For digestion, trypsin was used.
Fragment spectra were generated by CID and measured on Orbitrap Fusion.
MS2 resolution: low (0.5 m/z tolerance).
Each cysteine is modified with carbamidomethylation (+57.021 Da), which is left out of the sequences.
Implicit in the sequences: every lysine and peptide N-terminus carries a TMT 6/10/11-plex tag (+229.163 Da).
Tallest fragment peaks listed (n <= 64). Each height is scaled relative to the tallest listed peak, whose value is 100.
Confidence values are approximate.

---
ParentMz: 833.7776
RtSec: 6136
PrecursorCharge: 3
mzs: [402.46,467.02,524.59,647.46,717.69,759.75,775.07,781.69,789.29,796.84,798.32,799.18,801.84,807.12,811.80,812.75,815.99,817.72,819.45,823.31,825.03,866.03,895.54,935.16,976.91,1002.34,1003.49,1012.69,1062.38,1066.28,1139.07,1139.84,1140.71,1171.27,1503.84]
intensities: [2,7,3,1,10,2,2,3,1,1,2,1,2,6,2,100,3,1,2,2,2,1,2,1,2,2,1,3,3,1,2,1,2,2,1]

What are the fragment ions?
467.02: y6²⁺
524.59: y7²⁺ +D
717.69: y11²⁺
1012.69: y16²⁺
823.31: b5

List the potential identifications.
M(+15.99)VAYLQDSALDDERLASK [99%]

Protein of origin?
GRB10-interacting GYF protein 2 (GIGYF2, Q6Y7W6), residues 498 to 515.